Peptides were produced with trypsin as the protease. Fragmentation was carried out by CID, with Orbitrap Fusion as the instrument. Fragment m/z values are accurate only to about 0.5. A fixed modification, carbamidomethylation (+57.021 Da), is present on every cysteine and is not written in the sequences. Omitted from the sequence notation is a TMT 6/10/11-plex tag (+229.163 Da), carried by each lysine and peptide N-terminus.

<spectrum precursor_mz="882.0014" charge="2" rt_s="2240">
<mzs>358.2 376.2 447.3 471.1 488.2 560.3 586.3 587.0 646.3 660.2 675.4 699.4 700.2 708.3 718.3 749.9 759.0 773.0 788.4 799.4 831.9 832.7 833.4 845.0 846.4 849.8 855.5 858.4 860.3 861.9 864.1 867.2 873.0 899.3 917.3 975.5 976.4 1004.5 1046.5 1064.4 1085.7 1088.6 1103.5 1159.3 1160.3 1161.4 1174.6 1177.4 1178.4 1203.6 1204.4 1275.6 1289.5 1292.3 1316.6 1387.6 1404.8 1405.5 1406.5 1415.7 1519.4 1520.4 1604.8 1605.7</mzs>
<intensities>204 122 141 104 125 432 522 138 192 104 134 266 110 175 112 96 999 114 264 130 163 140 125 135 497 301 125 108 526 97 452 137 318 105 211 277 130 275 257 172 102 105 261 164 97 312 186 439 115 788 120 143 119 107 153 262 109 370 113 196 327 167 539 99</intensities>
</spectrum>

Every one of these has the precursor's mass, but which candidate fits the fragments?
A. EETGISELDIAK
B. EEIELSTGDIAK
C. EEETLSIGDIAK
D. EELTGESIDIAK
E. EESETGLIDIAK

The peptide is EETGISELDIAK (A).

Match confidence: very high
Interpreted peaks:
ion	m/z
y(1)-H2O	358.2
y(1)	376.2
y(2)	447.3
b(2)	488.2
y(3)	560.3
b(4)	646.3
y(4)	675.4
y(5)	788.4
b(6)	846.4
p-H2O(2+)	873.0
y(6)	917.3
b(7)	975.5
b(7)+i	976.4
y(7)	1004.5
b(8)	1088.6
y(9)	1174.6
b(9)	1203.6
b(9)+i	1204.4
y(10)	1275.6
b(10)	1316.6
b(11)	1387.6
y(11)	1404.8